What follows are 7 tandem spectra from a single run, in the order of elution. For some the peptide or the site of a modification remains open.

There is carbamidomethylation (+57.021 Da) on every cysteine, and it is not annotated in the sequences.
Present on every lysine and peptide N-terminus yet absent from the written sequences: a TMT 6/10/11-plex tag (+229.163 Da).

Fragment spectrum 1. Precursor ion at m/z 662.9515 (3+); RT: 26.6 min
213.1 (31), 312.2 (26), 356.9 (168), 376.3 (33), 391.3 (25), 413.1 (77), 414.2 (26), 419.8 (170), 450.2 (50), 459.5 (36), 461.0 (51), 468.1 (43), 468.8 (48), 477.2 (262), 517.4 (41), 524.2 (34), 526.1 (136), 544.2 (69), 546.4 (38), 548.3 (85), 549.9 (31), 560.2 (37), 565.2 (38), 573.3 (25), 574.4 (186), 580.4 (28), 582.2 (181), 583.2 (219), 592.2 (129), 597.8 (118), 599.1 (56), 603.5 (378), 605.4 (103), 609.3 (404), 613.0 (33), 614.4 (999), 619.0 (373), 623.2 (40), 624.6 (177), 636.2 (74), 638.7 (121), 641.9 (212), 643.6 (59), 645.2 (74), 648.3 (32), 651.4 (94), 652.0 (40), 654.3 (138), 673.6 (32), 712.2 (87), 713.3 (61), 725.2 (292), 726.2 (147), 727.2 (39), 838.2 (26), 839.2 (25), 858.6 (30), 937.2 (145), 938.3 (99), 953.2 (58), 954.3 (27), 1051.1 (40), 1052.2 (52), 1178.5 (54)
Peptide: M[Oxidation]FSNPDNGS[Phospho]PAMTHR, 98%
Theoretical neutral mass: 1985.8328 Da | Bonds covered: 8 of 14 | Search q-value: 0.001 | Measured neutral mass: 1985.833 Da
Ion assignments:
* 312.2 = y2
* 391.3 = y7-H3PO4²⁺
* 413.1 = y3
* 414.2 = y3 13C
* 419.8 = y8-H3PO4²⁺
* 468.8 = y8²⁺
* 524.2 = b2
* 544.2 = y4
* 574.4 = y10-H2O²⁺
* 583.2 = y10²⁺ or a3
* 638.7 = b9²⁺
* 712.2 = y6
* 725.2 = b4
* 726.2 = b4 13C
* 937.2 = b6
* 938.3 = b6 13C

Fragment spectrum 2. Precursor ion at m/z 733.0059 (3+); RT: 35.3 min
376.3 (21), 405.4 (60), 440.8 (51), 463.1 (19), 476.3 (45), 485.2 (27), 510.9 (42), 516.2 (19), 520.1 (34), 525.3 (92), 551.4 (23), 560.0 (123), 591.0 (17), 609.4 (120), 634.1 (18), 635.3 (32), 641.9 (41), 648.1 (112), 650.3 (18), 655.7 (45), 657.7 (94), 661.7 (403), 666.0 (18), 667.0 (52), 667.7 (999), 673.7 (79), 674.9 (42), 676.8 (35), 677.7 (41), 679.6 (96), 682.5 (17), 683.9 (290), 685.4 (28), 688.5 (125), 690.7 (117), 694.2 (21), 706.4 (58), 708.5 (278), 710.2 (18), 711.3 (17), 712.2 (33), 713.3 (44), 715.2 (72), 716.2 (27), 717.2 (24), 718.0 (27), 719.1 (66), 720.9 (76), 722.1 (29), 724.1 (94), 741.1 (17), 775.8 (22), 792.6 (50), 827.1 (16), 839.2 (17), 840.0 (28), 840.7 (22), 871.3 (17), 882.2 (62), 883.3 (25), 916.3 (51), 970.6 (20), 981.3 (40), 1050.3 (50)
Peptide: VRPASS[Phospho]AAS[Phospho]VYAGAGGSGSR, 55%; else VRPAS[Phospho]SAAS[Phospho]VYAGAGGSGSR, 45%
Positional isomers that this scan does not fully resolve.
Measured neutral mass: 2195.996 Da
Ion assignments, assuming the first:
* 440.8 = b7-H3PO4²⁺
* 476.3 = b8-H3PO4²⁺
* 485.2 = b2
* 520.1 = y6
* 525.3 = b8²⁺
* 560.0 = b9-H3PO4²⁺
* 609.4 = b10-H3PO4²⁺
* 635.3 = b4-H2O
* 648.1 = y8
* 690.7 = b11-H3PO4²⁺
* 719.1 = y9
* 724.1 = y16-H3PO4²⁺
* 882.2 = y10
* 883.3 = y10 13C
* 981.3 = y11
* 1050.3 = y12-H3PO4

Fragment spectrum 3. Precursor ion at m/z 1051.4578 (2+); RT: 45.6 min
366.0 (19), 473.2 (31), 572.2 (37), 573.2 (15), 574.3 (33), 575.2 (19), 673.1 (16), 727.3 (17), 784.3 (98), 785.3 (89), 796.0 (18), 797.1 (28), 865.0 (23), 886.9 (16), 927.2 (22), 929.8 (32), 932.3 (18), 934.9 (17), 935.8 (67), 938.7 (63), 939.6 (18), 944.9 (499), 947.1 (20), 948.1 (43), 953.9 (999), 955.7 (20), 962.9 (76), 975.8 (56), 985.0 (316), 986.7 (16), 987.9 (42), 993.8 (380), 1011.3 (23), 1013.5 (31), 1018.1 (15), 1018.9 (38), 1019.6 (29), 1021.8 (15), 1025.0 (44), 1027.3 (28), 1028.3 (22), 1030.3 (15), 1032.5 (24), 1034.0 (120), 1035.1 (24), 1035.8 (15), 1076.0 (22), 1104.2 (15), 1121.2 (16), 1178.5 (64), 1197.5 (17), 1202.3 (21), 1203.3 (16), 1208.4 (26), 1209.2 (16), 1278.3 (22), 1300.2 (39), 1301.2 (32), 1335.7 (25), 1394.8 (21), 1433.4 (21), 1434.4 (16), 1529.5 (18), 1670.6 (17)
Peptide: SSS[Phospho]VGS[Phospho]SSSYPISSAGPR, 25%; else S[Phospho]SSVGS[Phospho]SSSYPISSAGPR, 20%; else SS[Phospho]SVGS[Phospho]SSSYPISSAGPR, 20%
Positional isomers that this scan does not fully resolve.
Measured neutral mass: 2100.901 Da
Ion assignments, assuming the first:
* 473.2 = b3-H3PO4
* 572.2 = b4-H3PO4
* 573.2 = b4-H3PO4 13C
* 574.3 = y6
* 784.3 = y8
* 1208.4 = y12

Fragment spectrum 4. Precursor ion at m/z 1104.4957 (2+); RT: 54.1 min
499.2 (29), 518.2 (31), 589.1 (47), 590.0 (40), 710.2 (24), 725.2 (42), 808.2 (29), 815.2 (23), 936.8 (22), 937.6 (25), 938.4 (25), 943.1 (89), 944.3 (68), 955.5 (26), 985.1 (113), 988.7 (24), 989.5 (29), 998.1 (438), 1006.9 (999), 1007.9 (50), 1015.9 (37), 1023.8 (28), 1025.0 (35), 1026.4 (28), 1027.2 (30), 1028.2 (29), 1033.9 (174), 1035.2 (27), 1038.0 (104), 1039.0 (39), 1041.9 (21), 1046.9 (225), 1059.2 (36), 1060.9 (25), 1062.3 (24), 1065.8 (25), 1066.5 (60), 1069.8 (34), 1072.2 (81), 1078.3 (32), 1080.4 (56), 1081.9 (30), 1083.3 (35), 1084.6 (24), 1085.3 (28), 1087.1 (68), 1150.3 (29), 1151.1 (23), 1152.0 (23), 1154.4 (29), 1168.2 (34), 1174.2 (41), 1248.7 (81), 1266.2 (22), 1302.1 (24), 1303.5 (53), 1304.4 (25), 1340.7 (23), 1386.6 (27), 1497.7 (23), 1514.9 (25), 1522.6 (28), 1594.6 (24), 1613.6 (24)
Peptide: TS[Phospho]VQT[Phospho]EDDQLIAGQSAR, 70%; else T[Phospho]SVQT[Phospho]EDDQLIAGQSAR, 15%
Positional isomers that this scan does not fully resolve.
Measured neutral mass: 2206.977 Da
Ion assignments, assuming the first:
* 499.2 = b3-H3PO4
* 518.2 = y5
* 589.1 = y6
* 725.2 = b4
* 808.2 = b5-H3PO4
* 815.2 = y8
* 943.1 = y9
* 944.3 = y9 13C
* 1035.2 = b6
* 1150.3 = b7
* 1151.1 = b7 13C
* 1594.6 = y14-NH3

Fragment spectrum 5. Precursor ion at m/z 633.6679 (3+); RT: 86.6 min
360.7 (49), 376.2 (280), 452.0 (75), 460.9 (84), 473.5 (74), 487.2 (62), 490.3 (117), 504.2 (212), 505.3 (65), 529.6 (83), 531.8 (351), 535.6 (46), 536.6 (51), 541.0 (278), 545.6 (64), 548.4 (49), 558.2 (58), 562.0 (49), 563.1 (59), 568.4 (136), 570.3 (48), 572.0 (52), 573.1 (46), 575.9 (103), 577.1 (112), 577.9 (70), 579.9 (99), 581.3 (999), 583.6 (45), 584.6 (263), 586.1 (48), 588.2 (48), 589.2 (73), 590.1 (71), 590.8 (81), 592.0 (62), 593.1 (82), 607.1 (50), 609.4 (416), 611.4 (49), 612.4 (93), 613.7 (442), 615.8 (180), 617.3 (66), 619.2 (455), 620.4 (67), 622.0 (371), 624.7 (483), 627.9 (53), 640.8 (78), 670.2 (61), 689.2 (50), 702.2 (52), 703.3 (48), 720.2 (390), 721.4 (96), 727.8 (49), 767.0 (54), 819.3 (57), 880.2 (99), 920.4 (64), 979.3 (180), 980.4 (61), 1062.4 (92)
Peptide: SS[Phospho]PADLVTVTDQK, 90%; else S[Phospho]SPADLVTVTDQK, 5%
Positional isomers that this scan does not fully resolve.
Theoretical neutral mass: 1897.9804 Da | Bonds covered: 8 of 12 | Measured neutral mass: 1897.982 Da
Ion assignments, assuming the first:
* 376.2 = y1
* 460.9 = y6²⁺
* 490.3 = b7²⁺
* 504.2 = y2
* 505.3 = y2 13C
* 531.8 = b8-H2O²⁺
* 541.0 = b8²⁺ or b9-H3PO4²⁺
* 563.1 = b3-H2O
* 581.3 = b3 or b9-H2O²⁺
* 619.2 = y3
* 624.7 = y9²⁺
* 640.8 = b10²⁺
* 702.2 = y4-H2O
* 720.2 = y4
* 721.4 = y4 13C
* 819.3 = y5
* 880.2 = b6
* 920.4 = y6
* 979.3 = b7
* 980.4 = b7 13C
* 1062.4 = b8-H2O

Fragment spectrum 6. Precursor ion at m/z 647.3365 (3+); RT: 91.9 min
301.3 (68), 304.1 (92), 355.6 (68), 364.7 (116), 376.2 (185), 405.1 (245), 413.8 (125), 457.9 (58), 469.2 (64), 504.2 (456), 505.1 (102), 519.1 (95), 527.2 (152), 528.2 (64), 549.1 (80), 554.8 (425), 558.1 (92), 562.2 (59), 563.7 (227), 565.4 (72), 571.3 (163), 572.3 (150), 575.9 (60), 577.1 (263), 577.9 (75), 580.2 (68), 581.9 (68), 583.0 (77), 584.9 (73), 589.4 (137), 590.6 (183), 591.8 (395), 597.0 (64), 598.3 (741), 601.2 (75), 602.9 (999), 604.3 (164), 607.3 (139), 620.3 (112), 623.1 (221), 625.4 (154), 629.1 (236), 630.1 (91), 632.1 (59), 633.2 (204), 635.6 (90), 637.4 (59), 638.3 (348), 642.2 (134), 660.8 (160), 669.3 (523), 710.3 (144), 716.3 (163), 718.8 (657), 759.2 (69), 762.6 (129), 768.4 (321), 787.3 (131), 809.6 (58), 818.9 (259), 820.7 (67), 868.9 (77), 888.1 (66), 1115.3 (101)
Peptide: EVLAS[Phospho]SQEALVVTER, 55%; else EVLASS[Phospho]QEALVVTER, 45%
Positional isomers that this scan does not fully resolve.
Measured neutral mass: 1938.988 Da
Ion assignments, assuming the first:
* 304.1 = y2
* 405.1 = y3
* 504.2 = y4
* 505.1 = y4 13C
* 563.7 = b9-H3PO4²⁺
* 571.3 = b3
* 577.1 = b8²⁺
* 601.2 = y11-H3PO4²⁺
* 620.3 = b10-H3PO4²⁺
* 642.2 = b4
* 669.3 = b10²⁺
* 716.3 = y6
* 718.8 = b11²⁺
* 768.4 = b12²⁺
* 787.3 = y7
* 818.9 = b13²⁺

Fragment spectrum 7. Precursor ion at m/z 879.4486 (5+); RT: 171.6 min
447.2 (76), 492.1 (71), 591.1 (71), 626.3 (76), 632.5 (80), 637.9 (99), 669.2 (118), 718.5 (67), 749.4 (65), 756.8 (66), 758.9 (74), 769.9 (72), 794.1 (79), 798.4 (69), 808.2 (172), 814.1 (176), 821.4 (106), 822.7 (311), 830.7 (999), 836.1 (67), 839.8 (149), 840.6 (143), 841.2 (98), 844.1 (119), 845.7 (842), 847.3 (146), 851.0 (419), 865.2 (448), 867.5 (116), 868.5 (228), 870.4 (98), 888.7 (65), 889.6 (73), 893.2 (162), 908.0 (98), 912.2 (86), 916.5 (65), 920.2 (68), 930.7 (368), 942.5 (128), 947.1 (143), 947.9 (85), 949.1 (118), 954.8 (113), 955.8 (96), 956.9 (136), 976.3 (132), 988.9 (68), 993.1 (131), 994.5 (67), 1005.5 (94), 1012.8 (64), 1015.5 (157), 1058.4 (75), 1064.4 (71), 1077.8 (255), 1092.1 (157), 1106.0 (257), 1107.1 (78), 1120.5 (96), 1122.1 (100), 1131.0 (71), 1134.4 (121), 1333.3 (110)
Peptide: KLDDQS[Phospho]EDEALELEGPLIMPGSGSIYSSPGLYSK, 70%; else KLDDQSEDEALELEGPLIMPGSGSIYSS[Phospho]PGLYSK, 15%
Positional isomers that this scan does not fully resolve.
Measured neutral mass: 4392.207 Da
Ion assignments, assuming the first:
* 447.2 = y6²⁺
* 626.3 = y3
* 865.2 = y15²⁺
* 930.7 = b4 or y16²⁺
* 1058.4 = b5
* 1077.8 = b14²⁺
* 1092.1 = y19²⁺
* 1106.0 = b15²⁺ or b16-H3PO4²⁺
* 1120.5 = y20²⁺
* 1333.3 = b19²⁺

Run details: The sample is from Mus musculus. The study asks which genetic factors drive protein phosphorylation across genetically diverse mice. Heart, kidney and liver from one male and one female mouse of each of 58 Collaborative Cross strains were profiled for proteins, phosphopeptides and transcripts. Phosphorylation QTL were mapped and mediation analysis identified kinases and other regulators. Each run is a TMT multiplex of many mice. Proteins were proteolysed with trypsin. MS2 fragmentation method: CID. The fragment scans are low resolution (about ±0.5 m/z).